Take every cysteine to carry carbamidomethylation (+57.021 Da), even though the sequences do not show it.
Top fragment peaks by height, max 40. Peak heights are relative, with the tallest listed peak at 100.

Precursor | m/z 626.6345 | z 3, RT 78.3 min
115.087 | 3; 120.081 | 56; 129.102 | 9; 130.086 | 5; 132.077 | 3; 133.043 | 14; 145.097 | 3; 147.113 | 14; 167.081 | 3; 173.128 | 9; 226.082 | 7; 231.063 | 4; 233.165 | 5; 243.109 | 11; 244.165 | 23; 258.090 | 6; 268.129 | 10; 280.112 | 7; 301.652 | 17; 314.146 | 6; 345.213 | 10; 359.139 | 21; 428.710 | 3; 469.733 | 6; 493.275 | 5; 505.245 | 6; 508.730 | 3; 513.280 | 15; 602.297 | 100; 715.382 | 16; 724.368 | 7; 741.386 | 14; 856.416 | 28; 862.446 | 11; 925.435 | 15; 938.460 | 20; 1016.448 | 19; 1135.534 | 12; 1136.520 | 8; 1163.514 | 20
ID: LARGDLN[+0.9840]DCFIPCTPK [very strong]
Mods: deamidation on N7
From protein: C-1-tetrahydrofolate synthase, cytoplasmic (MTHFD1, P11586)
Residues: 135-150
Protein's organism: Homo sapiens
Labelled peaks: 147.113 (y1), 244.165 (y2), 345.213 (y3), 505.245 (y4), 602.297 (y5), 301.652 (y5++), 715.382 (y6), 862.446 (y7), 513.280 (b5), 741.386 (b7), 856.416 (b8), 428.710 (b8++), 1016.448 (b9), 508.730 (b9++), 1163.514 (b10), 129.102 (y1-H2O), 130.086 (y1-NH3), 724.368 (b7-NH3), 231.063 (int. N[+0.9840]D), 258.090 (int. PC), 359.139 (int. PCT), 120.081 (immonium F), 133.043 (immonium C(cam))

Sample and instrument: Source organism: Homo sapiens. The peptides result from digestion with trypsin. MS/MS fragmentation: HCD.